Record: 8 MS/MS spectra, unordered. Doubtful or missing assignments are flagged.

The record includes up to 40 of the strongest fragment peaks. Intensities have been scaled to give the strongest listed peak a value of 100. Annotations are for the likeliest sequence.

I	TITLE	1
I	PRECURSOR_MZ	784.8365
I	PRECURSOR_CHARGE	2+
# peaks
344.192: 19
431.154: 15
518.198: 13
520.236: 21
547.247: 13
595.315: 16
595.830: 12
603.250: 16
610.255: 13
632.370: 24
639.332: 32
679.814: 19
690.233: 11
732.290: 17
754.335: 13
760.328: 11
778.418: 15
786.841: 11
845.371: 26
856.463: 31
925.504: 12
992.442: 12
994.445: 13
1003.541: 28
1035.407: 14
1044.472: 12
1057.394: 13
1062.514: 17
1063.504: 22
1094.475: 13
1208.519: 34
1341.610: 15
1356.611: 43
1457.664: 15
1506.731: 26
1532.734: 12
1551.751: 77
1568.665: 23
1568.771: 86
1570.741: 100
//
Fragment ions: {"y4": 603.250, "y5 +E": 732.290, "y6 +L": 845.371, "y7 +F": 992.442, "y8^2 +T": 547.247, "y9 +D": 1208.519, "precursor": 1568.665}
Assignment: AAM[+15.9949]ADTFLEHMC[+57.0215]R
Conf.: strong
Elemental formula: C64H101N19O21S3
Precursor error: +0.2 ppm
Share of listed intensity explained: 15%
Protein: Pyruvate kinase PKM (PKM, P14618)
Organism: Homo sapiens

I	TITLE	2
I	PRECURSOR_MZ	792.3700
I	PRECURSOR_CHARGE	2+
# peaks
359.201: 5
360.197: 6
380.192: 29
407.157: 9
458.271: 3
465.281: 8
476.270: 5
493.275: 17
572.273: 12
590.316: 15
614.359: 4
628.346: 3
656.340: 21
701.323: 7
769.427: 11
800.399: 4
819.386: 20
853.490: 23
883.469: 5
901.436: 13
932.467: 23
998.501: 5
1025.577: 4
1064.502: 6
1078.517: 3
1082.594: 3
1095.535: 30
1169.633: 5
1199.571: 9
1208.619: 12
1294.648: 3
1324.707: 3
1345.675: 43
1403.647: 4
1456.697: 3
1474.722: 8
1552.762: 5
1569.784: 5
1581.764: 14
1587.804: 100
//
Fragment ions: {"y3 +NAR": 360.197, "y5 +PN[+0.9840]": 572.273, "y6 +E": 701.323, "y7 +V": 800.399, "y8 +T": 901.436, "y9 +Y": 1064.502, "b3 +YQD": 407.157, "y12-NH3": 1403.647}
Assignment: YQDLYTVEPN[+0.9840]NAR
Conf.: strong
Elemental formula: C69H102N18O25
Precursor error: -0.6 ppm
Share of listed intensity explained: 12%
Protein: Voltage-dependent calcium channel subunit alpha-2/delta-1 (CACNA2D1, P54289)
Organism: Homo sapiens

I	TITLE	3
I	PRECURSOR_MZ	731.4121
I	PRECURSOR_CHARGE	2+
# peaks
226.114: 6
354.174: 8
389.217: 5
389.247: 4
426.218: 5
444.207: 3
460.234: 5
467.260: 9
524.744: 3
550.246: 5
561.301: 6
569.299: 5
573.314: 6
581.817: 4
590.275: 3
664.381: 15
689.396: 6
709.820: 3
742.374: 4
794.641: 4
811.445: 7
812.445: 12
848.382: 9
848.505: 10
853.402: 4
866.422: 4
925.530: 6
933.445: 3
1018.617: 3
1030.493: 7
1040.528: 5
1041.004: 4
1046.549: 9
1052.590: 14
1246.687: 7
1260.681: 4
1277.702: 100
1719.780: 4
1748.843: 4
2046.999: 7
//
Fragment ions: {"y6": 664.381, "y7 +F": 811.445, "y9 +QL": 1052.590, "y11 +PQ": 1277.702, "y10-H2O^2": 581.817, "y11-NH3": 1260.681, "internal-QLF": 389.217, "internal-IPQQ": 467.260}
Assignment: AIPQQLFFSGVVR
Conf.: moderate

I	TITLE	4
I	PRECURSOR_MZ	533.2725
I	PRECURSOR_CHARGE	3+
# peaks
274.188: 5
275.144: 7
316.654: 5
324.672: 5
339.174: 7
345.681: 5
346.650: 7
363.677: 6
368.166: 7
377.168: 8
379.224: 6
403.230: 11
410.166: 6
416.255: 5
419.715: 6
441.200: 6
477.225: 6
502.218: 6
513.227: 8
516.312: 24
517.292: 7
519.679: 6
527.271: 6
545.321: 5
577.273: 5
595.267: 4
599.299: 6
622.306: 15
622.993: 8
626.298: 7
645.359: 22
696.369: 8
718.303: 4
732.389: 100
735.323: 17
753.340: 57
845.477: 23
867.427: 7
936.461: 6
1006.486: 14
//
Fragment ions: {"y2 +VR": 274.188, "y3 +E": 403.230, "y4 +L": 516.312, "y5 +E": 645.359, "y6 +S": 732.389, "y7 +I": 845.477, "b5": 622.306, "b6 +M": 753.340, "b6^2": 377.168, "b8^2 +IS": 477.225, "b6-H2O": 735.323, "b6-H2O^2": 368.166, "precursor-H2O^3": 527.271}
Assignment: [+26.0157]-NKHESMISELEVR
Conf.: moderate

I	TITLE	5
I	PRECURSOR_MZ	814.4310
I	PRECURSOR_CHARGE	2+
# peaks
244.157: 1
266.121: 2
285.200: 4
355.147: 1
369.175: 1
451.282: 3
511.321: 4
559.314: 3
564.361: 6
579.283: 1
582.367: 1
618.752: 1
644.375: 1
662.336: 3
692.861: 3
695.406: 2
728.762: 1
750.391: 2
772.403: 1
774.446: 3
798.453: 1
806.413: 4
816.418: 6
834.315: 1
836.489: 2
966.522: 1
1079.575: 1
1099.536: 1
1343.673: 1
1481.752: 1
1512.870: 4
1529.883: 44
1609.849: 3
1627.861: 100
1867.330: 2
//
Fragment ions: {"y5": 511.321, "y7 +PS": 695.406, "y10 +PSS": 966.522, "y13 +PS[+79.9663]L": 1343.673, "y14^2 +R": 750.391, "b2 +KR": 285.200, "b5 +PS[+79.9663]L": 662.336, "b13^2": 692.861, "b14 +P": 1481.752, "b4-H3PO4": 451.282, "b5-H3PO4": 564.361, "b10-H2O": 1099.536, "precursor": 1627.861}
Assignment: KRPS[+79.9663]LPSSPSPGLPK
Conf.: strong
Elemental formula: C69H119N20O23P
Precursor error: -1.2 ppm
Share of listed intensity explained: 60%
Protein: Transforming growth factor beta-1-induced transcript 1 protein (TGFB1I1, O43294)
Organism: Homo sapiens

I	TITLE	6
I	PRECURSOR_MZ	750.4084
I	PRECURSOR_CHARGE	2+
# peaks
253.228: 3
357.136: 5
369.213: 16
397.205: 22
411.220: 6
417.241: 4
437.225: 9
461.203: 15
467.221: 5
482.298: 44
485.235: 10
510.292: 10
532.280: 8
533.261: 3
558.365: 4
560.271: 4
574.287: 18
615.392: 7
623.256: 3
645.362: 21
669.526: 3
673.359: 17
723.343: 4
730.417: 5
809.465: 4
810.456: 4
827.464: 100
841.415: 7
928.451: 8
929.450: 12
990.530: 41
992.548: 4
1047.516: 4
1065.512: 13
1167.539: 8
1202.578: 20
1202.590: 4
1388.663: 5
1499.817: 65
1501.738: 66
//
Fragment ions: {"y5": 558.365, "y6 +G": 615.392, "y7 +D": 730.417, "y8 +P": 827.464, "y9 +Y": 990.530, "b4": 397.205, "b5 +L": 510.292, "b6 +Y": 673.359, "y8-H2O": 809.465, "a4": 369.213, "a5": 482.298, "a6": 645.362, "precursor": 1499.817, "internal-N[-17.0265]SLY": 461.203, "internal-PDGSK": 485.235}
Assignment: LVN[-17.0265]SLYPDGSKPVK
Conf.: very weak

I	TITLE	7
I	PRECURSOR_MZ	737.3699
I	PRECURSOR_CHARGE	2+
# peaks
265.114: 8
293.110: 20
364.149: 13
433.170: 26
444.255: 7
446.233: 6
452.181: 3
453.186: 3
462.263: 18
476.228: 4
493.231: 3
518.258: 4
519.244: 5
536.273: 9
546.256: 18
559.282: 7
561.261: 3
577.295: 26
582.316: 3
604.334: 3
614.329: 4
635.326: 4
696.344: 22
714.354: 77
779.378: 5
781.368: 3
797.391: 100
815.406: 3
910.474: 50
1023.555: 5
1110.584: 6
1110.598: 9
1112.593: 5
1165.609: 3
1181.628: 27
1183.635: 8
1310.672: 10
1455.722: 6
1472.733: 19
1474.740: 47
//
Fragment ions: {"y4": 462.263, "y5 +D": 577.295, "y6 +H": 714.354, "y7 +T[-18.0106]": 797.391, "y8 +L": 910.474, "y9 +I": 1023.555, "y10 +S": 1110.584, "y11 +A": 1181.628, "y12 +E": 1310.672, "b2 +YE": 293.110, "b3 +A": 364.149, "y4-H2O": 444.255, "y5-H2O": 559.282, "y6-H2O": 696.344, "y7-H2O": 779.378, "y11-H2O^2": 582.316, "b4-H2O": 433.170, "b5-H2O": 546.256}
Assignment: YEASILT[-18.0106]HDSSIR
Conf.: moderate
Close rivals: YEASILTHD[-18.0106]SSIR, very weak
Protein: Fibrinogen gamma chain (FGG, P02679)
Organism: Homo sapiens

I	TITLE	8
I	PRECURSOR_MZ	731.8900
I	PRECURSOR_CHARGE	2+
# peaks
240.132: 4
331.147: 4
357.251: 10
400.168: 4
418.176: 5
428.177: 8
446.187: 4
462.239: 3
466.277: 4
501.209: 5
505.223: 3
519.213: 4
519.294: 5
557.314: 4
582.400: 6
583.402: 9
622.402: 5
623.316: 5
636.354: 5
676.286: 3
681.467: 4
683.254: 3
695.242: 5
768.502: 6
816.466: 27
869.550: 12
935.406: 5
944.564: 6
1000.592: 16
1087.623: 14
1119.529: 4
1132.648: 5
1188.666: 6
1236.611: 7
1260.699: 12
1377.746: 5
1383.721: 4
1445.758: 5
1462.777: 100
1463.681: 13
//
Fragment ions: {"y4": 519.294, "y7 +PSL": 816.466, "y8 +K": 944.564, "y10 +ST": 1132.648, "y11 +Q": 1260.699, "b3 +CVQ": 331.147, "b4 +S": 418.176, "b5 +T": 519.213, "b4-H2O": 400.168, "b5-H2O": 501.209, "precursor": 1462.777}
Assignment: CVQSTKPSLMIQK
Conf.: very strong
Elemental formula: C62H111N17O19S2
Precursor error: -2.0 ppm
Share of listed intensity explained: 49%
Protein: Apolipoprotein B-100 (APOB, P04114)
Organism: Homo sapiens

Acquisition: This sample is of Homo sapiens origin. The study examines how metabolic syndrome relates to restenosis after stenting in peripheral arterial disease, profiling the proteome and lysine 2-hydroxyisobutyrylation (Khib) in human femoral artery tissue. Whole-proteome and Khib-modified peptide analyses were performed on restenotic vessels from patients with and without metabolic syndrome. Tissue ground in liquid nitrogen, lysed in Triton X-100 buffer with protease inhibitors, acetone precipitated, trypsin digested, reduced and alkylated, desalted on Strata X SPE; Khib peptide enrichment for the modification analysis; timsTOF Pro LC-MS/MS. Digestion of the proteins employed trypsin. MS used: timsTOF Pro. Fragments with a clear isotope pattern were recalculated as singly charged ions.